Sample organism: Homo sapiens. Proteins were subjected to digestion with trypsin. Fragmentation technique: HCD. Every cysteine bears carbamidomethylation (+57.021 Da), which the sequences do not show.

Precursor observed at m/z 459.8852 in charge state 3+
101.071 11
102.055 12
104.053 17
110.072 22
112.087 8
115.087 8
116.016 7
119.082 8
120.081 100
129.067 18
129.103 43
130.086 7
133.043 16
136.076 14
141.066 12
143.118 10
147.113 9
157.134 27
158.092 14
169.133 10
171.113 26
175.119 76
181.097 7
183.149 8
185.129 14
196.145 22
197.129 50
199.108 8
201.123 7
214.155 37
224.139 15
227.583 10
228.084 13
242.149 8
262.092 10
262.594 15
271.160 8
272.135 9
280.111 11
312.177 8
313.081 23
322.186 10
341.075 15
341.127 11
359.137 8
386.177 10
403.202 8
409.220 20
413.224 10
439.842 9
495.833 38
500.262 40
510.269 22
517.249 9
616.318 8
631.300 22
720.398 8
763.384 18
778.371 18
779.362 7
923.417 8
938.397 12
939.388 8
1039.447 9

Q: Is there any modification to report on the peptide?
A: None.

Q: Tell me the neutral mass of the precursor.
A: Mass (neutral) 1376.634 Da, computed as (m/z − 1.00728) × 3.

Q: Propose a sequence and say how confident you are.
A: QLPTCFMSTHR, near certain

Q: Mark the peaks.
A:
101.071,a1
104.053,imm. M
110.072,imm. H
112.087,imm. R-NH3
120.081,imm. F
133.043,imm. C(cam)
158.092,y1-NH3
175.119,y1
214.155,a2
224.139,b2-H2O
242.149,b2
312.177,y2
341.127,int(PTC-H2O)
359.137,int(PTC)
413.224,y3
500.262,y4
631.300,y5
778.371,y6
938.397,y7
1039.447,y8

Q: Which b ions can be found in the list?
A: b2.

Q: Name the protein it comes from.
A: Protein THEMIS2 (THEMIS2, Q5TEJ8), residues 106 to 116.

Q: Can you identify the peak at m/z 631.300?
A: m/z 631.300 is labelled y5, which refers to the last 5 residues (MSTHR), charge 1+.

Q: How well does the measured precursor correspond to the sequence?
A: The theoretical m/z is 459.8849, which gives an error of +0.6 ppm.